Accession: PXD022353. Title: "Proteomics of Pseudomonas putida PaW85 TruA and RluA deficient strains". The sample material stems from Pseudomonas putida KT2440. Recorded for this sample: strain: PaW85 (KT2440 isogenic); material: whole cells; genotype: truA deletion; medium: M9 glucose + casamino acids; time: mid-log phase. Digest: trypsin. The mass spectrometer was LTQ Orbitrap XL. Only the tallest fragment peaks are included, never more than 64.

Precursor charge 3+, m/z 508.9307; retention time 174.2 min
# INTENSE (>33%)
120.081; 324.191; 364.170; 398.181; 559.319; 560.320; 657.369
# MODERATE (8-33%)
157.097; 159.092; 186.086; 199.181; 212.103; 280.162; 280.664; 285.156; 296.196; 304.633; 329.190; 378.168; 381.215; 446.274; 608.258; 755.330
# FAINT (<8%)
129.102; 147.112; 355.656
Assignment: C[Carbamidomethyl]PVHNFIPNWLK
P(correct): 99%
Molecular formula: C72H105N19O16S
Calculated monoisotopic mass: 1523.7707 Da
Backbone bonds with an ion: 6 of 11
Species: Pseudomonas putida
Ions assigned: 147.112 -> y1, 446.274 -> y3, 560.320 -> y4, 280.664 -> y4++, 657.369 -> y5, 329.190 -> y5++, 608.258 -> b5, 304.633 -> b5++, 755.330 -> b6, 378.168 -> b6++, 129.102 -> y1-H2O, 212.103 -> int. PN, 398.181 -> int. PNW, 120.081 -> Imm-F, 159.092 -> Imm-W